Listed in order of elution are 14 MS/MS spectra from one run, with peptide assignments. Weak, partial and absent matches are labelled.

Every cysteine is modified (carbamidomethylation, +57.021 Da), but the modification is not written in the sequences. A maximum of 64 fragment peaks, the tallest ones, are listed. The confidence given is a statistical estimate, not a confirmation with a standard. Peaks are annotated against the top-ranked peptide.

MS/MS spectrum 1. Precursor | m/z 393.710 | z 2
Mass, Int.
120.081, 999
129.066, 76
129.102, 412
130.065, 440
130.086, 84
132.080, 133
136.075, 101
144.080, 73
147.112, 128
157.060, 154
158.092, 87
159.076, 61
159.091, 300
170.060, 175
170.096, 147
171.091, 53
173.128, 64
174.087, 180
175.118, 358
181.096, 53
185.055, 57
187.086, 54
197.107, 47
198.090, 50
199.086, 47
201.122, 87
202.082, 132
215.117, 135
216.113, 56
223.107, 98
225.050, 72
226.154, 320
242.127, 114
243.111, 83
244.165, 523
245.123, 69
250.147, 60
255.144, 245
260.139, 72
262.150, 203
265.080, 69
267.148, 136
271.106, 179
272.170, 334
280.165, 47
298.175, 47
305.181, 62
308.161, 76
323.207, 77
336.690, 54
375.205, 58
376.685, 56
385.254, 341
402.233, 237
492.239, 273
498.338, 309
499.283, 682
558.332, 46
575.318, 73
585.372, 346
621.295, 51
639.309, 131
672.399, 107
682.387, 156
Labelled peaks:
| m/z | ion |
|---|---|
| 305.18 | y(3) +KGT |
| 402.23 | y(4) +P |
| 499.28 | y(5) +P |
| 250.15 | y(5)^2+ |
| 159.08 | y(2)-18 |
| 260.14 | a(2) |
| 159.09 | Imm-W |
Candidate: WTPPKGT
Confidence in the match: 80%
Close rivals: NPSLMPK 5%
Precursor neutral mass: 785.405 Da

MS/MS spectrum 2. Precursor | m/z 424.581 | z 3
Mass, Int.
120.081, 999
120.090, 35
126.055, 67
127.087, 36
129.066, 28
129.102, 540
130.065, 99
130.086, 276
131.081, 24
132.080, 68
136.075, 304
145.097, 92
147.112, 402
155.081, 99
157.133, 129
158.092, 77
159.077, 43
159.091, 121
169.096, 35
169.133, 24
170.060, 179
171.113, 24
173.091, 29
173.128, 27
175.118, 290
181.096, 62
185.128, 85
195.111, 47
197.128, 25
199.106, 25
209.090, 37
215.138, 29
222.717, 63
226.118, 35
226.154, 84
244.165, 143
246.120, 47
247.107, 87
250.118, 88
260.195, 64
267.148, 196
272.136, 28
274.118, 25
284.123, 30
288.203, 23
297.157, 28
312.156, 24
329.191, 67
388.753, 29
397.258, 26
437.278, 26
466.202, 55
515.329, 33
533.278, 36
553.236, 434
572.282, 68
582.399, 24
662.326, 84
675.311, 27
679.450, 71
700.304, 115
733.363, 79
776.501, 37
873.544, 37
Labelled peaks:
| m/z | ion |
|---|---|
| 147.11 | y(1) +K |
| 244.17 | y(2) +P |
| 582.40 | y(5) +PKI |
| 679.45 | y(6) +P |
| 776.50 | y(7) +P |
| 388.75 | y(7)^2+ |
| 873.54 | y(8) +P |
| 437.28 | y(8)^2+ |
| 173.09 | b(2) +AT |
| 129.10 | y(1)-18 |
| 130.09 | y(1)-17 |
| 226.15 | y(2)-18 |
| 155.08 | b(2)-18 |
| 284.12 | b(3)-18 |
| 145.10 | a(2) |
Candidate: ATEPPPPPKIPK
Confidence in the match: 99%
Mods: none | Calculated mass: 1270.7285 Da | Share of listed intensity explained: 29% | Precursor neutral mass: 1270.721 Da

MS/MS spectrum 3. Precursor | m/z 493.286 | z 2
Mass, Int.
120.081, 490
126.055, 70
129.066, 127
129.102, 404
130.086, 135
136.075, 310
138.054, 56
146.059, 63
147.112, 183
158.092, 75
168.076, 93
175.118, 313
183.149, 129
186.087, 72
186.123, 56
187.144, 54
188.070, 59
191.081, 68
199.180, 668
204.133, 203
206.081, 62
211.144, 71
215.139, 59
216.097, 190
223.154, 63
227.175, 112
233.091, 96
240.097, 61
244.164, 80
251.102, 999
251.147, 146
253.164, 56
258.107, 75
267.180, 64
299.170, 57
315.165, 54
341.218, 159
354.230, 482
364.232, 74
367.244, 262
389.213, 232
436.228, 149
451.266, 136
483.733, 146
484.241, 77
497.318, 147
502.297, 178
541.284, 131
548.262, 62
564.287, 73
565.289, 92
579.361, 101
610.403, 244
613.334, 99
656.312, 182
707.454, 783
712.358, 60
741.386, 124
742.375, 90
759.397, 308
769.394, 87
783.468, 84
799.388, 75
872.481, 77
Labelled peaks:
| m/z | ion |
|---|---|
| 147.11 | y(1) +K |
| 204.13 | y(2) +G |
| 389.21 | y(4) +GQ |
| 502.30 | y(5) +L |
| 759.40 | y(7) +EQ |
| 872.48 | y(8) +I |
| 227.18 | b(2) +LI |
| 129.10 | y(1)-18 |
| 130.09 | y(1)-17 |
| 186.12 | y(2)-18 |
| 315.17 | y(3)-17 |
| 613.33 | y(6)-17 |
| 741.39 | y(7)-18 |
| 742.38 | y(7)-17 |
| 199.18 | a(2) |
| 299.17 | int. QLG |
Candidate: LIEQLGQGK
Confidence in the match: 99%
Mods: none | Calculated mass: 984.5604 Da | Share of listed intensity explained: 28% | Precursor neutral mass: 984.557 Da

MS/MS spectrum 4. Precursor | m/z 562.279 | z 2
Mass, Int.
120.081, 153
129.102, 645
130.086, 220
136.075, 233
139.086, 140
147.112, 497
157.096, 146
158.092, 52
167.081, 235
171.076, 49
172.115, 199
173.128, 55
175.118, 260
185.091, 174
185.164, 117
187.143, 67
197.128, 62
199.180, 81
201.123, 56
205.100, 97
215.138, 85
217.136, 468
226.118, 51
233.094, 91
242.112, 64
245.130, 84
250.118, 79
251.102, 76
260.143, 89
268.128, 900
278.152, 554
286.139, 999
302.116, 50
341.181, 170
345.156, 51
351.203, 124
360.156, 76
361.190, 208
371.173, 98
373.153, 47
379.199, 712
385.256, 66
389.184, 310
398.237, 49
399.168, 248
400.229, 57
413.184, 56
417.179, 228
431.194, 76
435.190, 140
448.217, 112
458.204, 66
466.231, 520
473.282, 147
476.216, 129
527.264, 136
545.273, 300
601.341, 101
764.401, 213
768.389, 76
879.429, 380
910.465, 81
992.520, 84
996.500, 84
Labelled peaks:
| m/z | ion |
|---|---|
| 175.12 | y(1) +R |
| 473.28 | y(4) +GLQ |
| 601.34 | y(5) +Q |
| 764.40 | y(6) +Y |
| 879.43 | y(7) +D |
| 992.52 | y(8) +L |
| 245.13 | b(2) +ML |
| 360.16 | b(3) +D |
| 158.09 | y(1)-17 |
| 217.14 | a(2) |
| 136.08 | Imm-Y |
Candidate: MLDYQGLQR
Confidence in the match: 99%
Mods: none | Calculated mass: 1122.5492 Da | Share of listed intensity explained: 17% | Precursor neutral mass: 1122.543 Da

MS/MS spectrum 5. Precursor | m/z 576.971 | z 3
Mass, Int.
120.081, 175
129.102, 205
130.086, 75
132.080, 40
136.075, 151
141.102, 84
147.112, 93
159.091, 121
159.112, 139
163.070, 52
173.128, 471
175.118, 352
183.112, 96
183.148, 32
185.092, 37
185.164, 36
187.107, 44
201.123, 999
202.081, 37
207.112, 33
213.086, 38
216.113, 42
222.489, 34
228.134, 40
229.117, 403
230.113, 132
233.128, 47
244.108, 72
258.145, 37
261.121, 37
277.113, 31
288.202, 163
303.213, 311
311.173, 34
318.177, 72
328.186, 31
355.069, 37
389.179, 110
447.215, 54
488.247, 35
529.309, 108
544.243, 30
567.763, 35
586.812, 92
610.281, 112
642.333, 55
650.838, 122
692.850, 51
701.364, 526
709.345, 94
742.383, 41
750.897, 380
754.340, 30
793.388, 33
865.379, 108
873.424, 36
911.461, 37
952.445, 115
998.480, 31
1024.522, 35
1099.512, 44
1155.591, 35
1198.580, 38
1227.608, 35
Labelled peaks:
| m/z | ion |
|---|---|
| 175.12 | y(1) +R |
| 303.21 | y(2) +K |
| 529.31 | y(4) +PE |
| 586.81 | y(9)^2+ |
| 650.84 | y(10)^2+ +Q |
| 701.36 | y(11)^2+ +T |
| 750.90 | y(12)^2+ +V |
| 229.12 | b(2) +DL |
| 328.19 | b(3) +V |
| 911.46 | y(7)-17 |
| 1155.59 | y(9)-17 |
| 642.33 | y(10)-17^2+ |
| 692.85 | y(11)-17^2+ |
| 742.38 | y(12)-17^2+ |
| 201.12 | a(2) |
| 228.13 | int. IN |
| 230.11 | int. TQ |
| 258.15 | int. EK |
Candidate: DLVTQMINREPEKR
Confidence in the match: 99%
Mods: none | Calculated mass: 1727.8989 Da | Share of listed intensity explained: 52% | Precursor neutral mass: 1727.891 Da

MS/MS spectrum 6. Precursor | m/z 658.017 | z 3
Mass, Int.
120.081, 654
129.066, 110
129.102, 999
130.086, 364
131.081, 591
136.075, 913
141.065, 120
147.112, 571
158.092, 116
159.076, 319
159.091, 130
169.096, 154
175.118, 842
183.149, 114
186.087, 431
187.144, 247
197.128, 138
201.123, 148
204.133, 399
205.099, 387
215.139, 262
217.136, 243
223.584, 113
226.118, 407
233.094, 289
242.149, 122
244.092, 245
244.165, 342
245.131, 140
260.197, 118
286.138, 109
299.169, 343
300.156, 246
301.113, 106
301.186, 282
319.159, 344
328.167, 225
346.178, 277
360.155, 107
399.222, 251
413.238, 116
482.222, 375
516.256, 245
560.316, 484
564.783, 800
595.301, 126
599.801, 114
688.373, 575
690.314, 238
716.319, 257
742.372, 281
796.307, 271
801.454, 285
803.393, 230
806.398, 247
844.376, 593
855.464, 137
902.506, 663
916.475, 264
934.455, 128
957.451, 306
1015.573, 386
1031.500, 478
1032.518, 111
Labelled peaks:
| m/z | ion |
|---|---|
| 175.12 | y(1) +R |
| 560.32 | y(5) |
| 688.37 | y(6) +Q |
| 801.45 | y(7) +L |
| 902.51 | y(8) +T |
| 716.32 | b(7) |
| 844.38 | b(8) +Q |
| 957.45 | b(9) +L |
| 158.09 | y(1)-17 |
| 169.10 | b(2)-17 |
| 299.17 | int. QVA |
Candidate: KGDEGTQQLLTLQSQVAR
Confidence in the match: 90%
Mods: none | Calculated mass: 1971.0385 Da | Share of listed intensity explained: 23% | Precursor neutral mass: 1971.029 Da

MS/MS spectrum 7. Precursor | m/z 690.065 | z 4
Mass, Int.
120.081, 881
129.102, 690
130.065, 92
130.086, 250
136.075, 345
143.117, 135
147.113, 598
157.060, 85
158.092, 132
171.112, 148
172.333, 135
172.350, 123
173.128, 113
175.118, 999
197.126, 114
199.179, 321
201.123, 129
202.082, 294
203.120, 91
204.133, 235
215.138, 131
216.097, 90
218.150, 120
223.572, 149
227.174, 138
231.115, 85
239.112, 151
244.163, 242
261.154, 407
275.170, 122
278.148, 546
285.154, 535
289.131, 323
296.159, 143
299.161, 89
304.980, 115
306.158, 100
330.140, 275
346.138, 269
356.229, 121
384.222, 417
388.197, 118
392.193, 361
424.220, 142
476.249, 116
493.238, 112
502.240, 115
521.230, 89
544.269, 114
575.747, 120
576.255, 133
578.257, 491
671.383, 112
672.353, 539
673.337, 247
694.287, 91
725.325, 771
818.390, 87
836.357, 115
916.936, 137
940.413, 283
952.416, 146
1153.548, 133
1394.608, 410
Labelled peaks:
| m/z | ion |
|---|---|
| 147.11 | y(1) +K |
| 204.13 | y(2) +G |
| 261.15 | y(3) +G |
| 392.19 | y(4) +M |
| 521.23 | y(5) +E |
| 578.26 | y(6) +G |
| 725.33 | y(7) +F |
| 940.41 | y(9) +SQ |
| 575.75 | b(11)^2+ |
| 1394.61 | b(13) +IM |
| 129.10 | y(1)-18 |
| 130.09 | y(1)-17 |
| 836.36 | y(8)-17 |
| 576.26 | y(11)-18^2+ |
| 278.15 | int. PPT-18 |
| 296.16 | int. PPT |
| 424.22 | int. PPTQ |
| 120.08 | Imm-F |
Candidate: SDQLFNGHGGHIMPPTQSQFGEMGGK
Confidence in the match: 90%
Mods: none | Calculated mass: 2756.2435 Da | Share of listed intensity explained: 43% | Precursor neutral mass: 2756.231 Da

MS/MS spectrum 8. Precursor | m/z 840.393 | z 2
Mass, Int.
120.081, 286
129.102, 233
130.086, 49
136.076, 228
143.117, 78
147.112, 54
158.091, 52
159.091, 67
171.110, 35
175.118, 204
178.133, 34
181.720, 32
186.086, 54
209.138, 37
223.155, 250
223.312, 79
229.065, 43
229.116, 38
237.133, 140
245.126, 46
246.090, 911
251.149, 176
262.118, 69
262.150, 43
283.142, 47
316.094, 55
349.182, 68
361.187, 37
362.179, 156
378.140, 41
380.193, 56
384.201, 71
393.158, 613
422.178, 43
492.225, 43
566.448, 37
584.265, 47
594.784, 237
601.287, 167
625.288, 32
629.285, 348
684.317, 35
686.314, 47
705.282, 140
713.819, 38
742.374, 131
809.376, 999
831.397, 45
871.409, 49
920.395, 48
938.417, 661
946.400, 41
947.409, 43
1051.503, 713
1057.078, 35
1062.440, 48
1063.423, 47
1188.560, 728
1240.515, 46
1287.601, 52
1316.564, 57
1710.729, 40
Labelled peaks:
| m/z | ion |
|---|---|
| 175.12 | y(1) +R |
| 262.15 | y(2) +S |
| 349.18 | y(3) +S |
| 625.29 | y(5) +FE |
| 809.38 | y(7) +PS |
| 938.42 | y(8) +E |
| 1051.50 | y(9) +I |
| 1188.56 | y(10) +H |
| 594.78 | y(10)^2+ |
| 246.09 | b(2) +MN |
| 393.16 | b(3) +F |
| 492.23 | b(4) +V |
| 629.29 | b(5) +H |
| 742.37 | b(6) +I |
| 871.41 | b(7) +E |
| 158.09 | y(1)-17 |
| 245.13 | y(2)-17 |
| 229.07 | b(2)-17 |
| 601.29 | a(5) |
| 209.14 | int. VH-28 |
| 223.16 | int. HI-28 |
| 237.13 | int. VH |
| 251.15 | int. HI |
| 262.12 | int. NF |
| 361.19 | int. NFV |
| 362.18 | int. HIE-18 |
| 380.19 | int. HIE |
| 384.20 | int. FVH |
| 120.08 | Imm-F |
Candidate: MNFVHIEPSFESSR
Confidence in the match: 99%
Mods: none | Calculated mass: 1678.7773 Da | Share of listed intensity explained: 79% | Precursor neutral mass: 1678.771 Da

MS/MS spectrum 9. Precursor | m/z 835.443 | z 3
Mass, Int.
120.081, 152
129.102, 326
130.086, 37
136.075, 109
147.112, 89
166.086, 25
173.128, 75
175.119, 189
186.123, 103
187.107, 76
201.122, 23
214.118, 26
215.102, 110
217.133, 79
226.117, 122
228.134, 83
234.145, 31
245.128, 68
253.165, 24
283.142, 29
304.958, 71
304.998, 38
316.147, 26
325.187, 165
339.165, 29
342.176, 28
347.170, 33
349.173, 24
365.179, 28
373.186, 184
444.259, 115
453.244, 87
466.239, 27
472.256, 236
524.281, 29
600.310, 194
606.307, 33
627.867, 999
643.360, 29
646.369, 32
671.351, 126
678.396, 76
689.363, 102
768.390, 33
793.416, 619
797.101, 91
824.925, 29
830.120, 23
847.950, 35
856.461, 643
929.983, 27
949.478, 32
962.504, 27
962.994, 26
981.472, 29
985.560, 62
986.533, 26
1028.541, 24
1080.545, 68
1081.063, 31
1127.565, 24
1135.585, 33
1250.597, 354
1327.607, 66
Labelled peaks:
| m/z | ion |
|---|---|
| 175.12 | y(1) +R |
| 646.37 | y(5) |
| 985.56 | y(8) +EPL |
| 627.87 | y(10)^2+ +LR |
| 856.46 | y(15)^2+ |
| 962.50 | y(17)^2+ +PD |
| 797.10 | y(21)^3+ |
| 215.10 | b(2) +DV |
| 678.40 | b(6) |
| 793.42 | b(7) +D |
| 1135.59 | b(11) |
| 1250.60 | b(12) +D |
| 824.93 | b(15)^2+ +LRE |
| 929.98 | b(17)^2+ +PL |
| 847.95 | y(15)-17^2+ |
| 1080.55 | y(19)-17^2+ |
| 187.11 | a(2) |
| 228.13 | int. VQ |
| 325.19 | int. PVQ |
| 466.24 | int. PRPD |
| 472.26 | int. PVQF |
| 120.08 | Imm-F |
Candidate: DVIPRPDPGTSDLREPLPVQFR
Confidence in the match: 90%
Mods: none | Calculated mass: 2503.3183 Da | Share of listed intensity explained: 61% | Precursor neutral mass: 2503.307 Da

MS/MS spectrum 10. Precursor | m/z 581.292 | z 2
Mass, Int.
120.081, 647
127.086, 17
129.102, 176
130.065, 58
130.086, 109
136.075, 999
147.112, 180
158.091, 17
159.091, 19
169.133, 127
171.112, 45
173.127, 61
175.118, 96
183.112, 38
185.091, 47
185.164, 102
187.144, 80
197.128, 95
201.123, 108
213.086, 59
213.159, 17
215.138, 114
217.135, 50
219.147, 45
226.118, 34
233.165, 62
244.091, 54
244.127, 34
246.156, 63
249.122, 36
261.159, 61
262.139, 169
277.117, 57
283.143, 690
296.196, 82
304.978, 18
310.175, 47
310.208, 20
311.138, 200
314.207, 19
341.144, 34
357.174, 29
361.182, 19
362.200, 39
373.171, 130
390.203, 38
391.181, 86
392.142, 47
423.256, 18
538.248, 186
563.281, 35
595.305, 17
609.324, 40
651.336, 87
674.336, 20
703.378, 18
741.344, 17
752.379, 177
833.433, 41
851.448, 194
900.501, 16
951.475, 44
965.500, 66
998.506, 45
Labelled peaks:
| m/z | ion |
|---|---|
| 147.11 | y(1) +K |
| 262.14 | y(2) +D |
| 391.18 | y(3) +E |
| 538.25 | y(4) +F |
| 651.34 | y(5) +L |
| 752.38 | y(6) +T |
| 851.45 | y(7) +V |
| 998.51 | y(8) +F |
| 311.14 | b(2) +YF |
| 129.10 | y(1)-18 |
| 130.09 | y(1)-17 |
| 244.13 | y(2)-18 |
| 373.17 | y(3)-18 |
| 833.43 | y(7)-18 |
| 283.14 | a(2) |
| 173.13 | int. VT-28 |
| 183.11 | int. VT-18 |
| 187.14 | int. TL-28 |
| 197.13 | int. TL-18 |
| 201.12 | int. VT |
| 215.14 | int. TL |
| 233.17 | int. LF-28 |
| 249.12 | int. FE-28 |
| 261.16 | int. LF |
| 277.12 | int. FE |
| 296.20 | int. VTL-18 |
| 314.21 | int. VTL |
| 390.20 | int. LFE |
| 392.14 | int. FED |
| 120.08 | Imm-F |
| 136.08 | Imm-Y |
Candidate: YFVTLFEDK
Confidence in the match: 99%
Mods: none | Calculated mass: 1160.5754 Da | Share of listed intensity explained: 79% | Precursor neutral mass: 1160.569 Da

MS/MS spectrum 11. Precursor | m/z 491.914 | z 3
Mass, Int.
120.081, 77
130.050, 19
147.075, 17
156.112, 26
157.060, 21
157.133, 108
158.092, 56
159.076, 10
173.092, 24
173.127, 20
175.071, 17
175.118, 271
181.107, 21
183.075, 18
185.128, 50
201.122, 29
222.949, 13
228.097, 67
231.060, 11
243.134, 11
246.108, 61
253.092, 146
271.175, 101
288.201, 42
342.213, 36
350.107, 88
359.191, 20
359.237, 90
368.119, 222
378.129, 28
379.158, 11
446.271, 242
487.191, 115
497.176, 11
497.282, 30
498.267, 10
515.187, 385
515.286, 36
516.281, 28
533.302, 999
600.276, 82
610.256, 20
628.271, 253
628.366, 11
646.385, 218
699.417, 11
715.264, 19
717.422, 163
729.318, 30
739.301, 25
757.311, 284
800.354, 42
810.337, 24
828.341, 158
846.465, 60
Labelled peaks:
| m/z | ion |
|---|---|
| 175.12 | y(1) +R |
| 288.20 | y(2) +L |
| 359.24 | y(3) +A |
| 446.27 | y(4) +S |
| 533.30 | y(5) +S |
| 646.39 | y(6) +I |
| 717.42 | y(7) +A |
| 846.47 | y(8) +E |
| 253.09 | b(2) +HD |
| 368.12 | b(3) +D |
| 515.19 | b(4) +F |
| 628.27 | b(5) +L |
| 757.31 | b(6) +E |
| 379.16 | b(6)^2+ |
| 158.09 | y(1)-17 |
| 271.18 | y(2)-17 |
| 342.21 | y(3)-17 |
| 515.29 | y(5)-18 |
| 516.28 | y(5)-17 |
| 699.42 | y(7)-18 |
| 350.11 | b(3)-18 |
| 497.18 | b(4)-18 |
| 610.26 | b(5)-18 |
| 739.30 | b(6)-18 |
| 810.34 | b(7)-18 |
| 487.19 | a(4) |
| 600.28 | a(5) |
| 729.32 | a(6) |
| 147.08 | int. SS-28 |
| 157.06 | int. SS-18 |
| 157.13 | int. AI-28 |
| 159.08 | int. SA |
| 173.13 | int. IS-28 |
| 175.07 | int. SS |
| 185.13 | int. AI |
| 201.12 | int. IS |
| 228.10 | int. SSA-18 |
| 231.06 | int. DD |
| 243.13 | int. LE |
| 246.11 | int. SSA |
| 359.19 | int. AISS |
| 378.13 | int. DDF |
| 120.08 | Imm-F |
Candidate: HDDFLEAISSALR
Confidence in the match: 99%
Mods: none | Calculated mass: 1472.7260 Da | Share of listed intensity explained: 92% | Precursor neutral mass: 1472.720 Da

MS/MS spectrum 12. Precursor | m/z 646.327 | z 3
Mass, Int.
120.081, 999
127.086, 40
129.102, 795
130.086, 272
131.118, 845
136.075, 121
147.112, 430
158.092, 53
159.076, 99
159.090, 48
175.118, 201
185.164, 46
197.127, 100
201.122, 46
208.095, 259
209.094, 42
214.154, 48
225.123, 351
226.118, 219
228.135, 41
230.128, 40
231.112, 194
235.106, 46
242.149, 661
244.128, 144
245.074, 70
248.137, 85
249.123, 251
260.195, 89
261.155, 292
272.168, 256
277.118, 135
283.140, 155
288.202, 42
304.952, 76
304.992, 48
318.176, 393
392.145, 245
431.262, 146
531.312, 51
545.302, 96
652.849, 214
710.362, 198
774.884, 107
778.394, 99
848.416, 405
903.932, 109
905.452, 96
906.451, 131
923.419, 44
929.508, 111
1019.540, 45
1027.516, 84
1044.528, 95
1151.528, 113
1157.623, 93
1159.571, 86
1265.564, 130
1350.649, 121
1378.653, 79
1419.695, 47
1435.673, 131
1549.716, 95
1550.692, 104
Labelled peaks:
| m/z | ion |
|---|---|
| 147.11 | y(1) +K |
| 261.16 | y(2) +N |
| 318.18 | y(3) +G |
| 431.26 | y(4) +L |
| 545.30 | y(5) +N |
| 929.51 | y(8) +RVE |
| 1157.62 | y(10) +ID |
| 652.85 | y(11)^2+ +F |
| 710.36 | y(12)^2+ +D |
| 774.88 | y(13)^2+ +E |
| 848.42 | y(14)^2+ +F |
| 242.15 | b(2) +LQ |
| 129.10 | y(1)-18 |
| 130.09 | y(1)-17 |
| 244.13 | y(2)-17 |
| 1027.52 | y(9)-17 |
| 903.93 | y(15)-17^2+ |
| 225.12 | b(2)-17 |
| 214.15 | a(2) |
| 228.14 | int. NL |
| 245.07 | int. ED |
| 249.12 | int. FE-28 |
| 277.12 | int. FE |
| 392.15 | int. FED |
| 120.08 | Imm-F |
Candidate: LQFEDFIDRVENLGNK
Confidence in the match: 99%
Mods: none | Calculated mass: 1935.9690 Da | Share of listed intensity explained: 59% | Precursor neutral mass: 1935.959 Da

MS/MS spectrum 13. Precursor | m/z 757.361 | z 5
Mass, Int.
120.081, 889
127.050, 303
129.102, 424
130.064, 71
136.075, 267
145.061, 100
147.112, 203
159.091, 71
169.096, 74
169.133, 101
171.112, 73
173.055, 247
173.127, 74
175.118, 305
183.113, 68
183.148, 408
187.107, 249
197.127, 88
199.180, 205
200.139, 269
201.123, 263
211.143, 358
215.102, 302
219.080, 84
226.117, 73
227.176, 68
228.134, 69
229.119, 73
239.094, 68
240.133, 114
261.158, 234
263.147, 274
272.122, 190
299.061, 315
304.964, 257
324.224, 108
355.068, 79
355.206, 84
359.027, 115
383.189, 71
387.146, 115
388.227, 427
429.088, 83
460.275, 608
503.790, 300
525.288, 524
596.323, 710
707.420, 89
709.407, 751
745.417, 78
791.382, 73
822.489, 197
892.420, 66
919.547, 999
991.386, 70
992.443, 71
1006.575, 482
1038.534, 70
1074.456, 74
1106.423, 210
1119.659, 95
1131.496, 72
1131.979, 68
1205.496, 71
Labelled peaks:
| m/z | ion |
|---|---|
| 175.12 | y(1) +R |
| 388.23 | y(4) +GGV |
| 525.29 | y(5) +H |
| 263.15 | y(5)^2+ |
| 596.32 | y(6) +A |
| 709.41 | y(7) +L |
| 355.21 | y(7)^2+ |
| 822.49 | y(8) +I |
| 919.55 | y(9) +P |
| 460.28 | y(9)^2+ |
| 1006.58 | y(10) +S |
| 503.79 | y(10)^2+ |
| 1119.66 | y(11) +L |
| 173.06 | b(2) +GD |
| 272.12 | b(3) +V |
| 387.15 | b(4) +D |
| 145.06 | a(2) |
| 173.13 | int. LS-28 |
| 183.11 | int. LS-18 |
| 183.15 | int. PI-28 |
| 187.11 | int. DV-28 |
| 199.18 | int. IL-28 |
| 201.12 | int. LS |
| 211.14 | int. PI |
| 215.10 | int. DV |
| 219.08 | int. MS |
| 227.18 | int. IL |
| 229.12 | int. EV |
| 324.22 | int. PIL |
| 120.08 | Imm-F |
Candidate: GDVDMSEVEHFMPILMEKEEEGMLSPILAHGGVR
Confidence in the match: 90%
Mods: none | Calculated mass: 3781.7824 Da | Share of listed intensity explained: 68% | Precursor neutral mass: 3781.769 Da

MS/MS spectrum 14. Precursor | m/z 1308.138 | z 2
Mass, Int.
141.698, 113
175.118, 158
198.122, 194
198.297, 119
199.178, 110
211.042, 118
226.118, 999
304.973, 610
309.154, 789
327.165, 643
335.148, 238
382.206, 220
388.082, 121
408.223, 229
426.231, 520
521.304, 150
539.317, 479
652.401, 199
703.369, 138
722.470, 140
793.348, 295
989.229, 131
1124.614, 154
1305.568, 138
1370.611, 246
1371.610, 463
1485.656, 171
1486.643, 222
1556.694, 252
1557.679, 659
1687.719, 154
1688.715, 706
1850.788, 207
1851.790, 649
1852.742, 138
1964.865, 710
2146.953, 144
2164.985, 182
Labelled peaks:
| m/z | ion |
|---|---|
| 175.12 | y(1) +R |
| 335.15 | y(2) +C |
| 793.35 | y(6) |
| 1370.61 | y(11) |
| 1485.66 | y(12) +D |
| 1556.69 | y(13) +A |
| 1687.72 | y(14) +M |
| 1850.79 | y(15) +Y |
| 652.40 | b(6) |
| 2146.95 | y(18)-17 |
| 199.18 | a(2) |
Candidate: ILPQTVLYMADSETFISLEECR
Confidence in the match: 90%
Mods: only the fixed ones | Calculated mass: 2614.2659 Da | Share of listed intensity explained: 18% | Precursor neutral mass: 2614.261 Da

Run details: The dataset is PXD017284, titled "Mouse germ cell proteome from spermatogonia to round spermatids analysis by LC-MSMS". Taxonomy: Mus musculus. Proteomic profiling of mouse male germ cells isolated at nine sub-stages of spermatogenesis, from spermatogonia through meiosis to round spermatids. Each sample's peptides were split into five high-pH fractions and each fraction was analysed three times. Sample conditions: material: male germ cells; fraction: fraction 3. Digestion enzyme: trypsin. Spectra were recorded on Q Exactive HF using HCD fragmentation.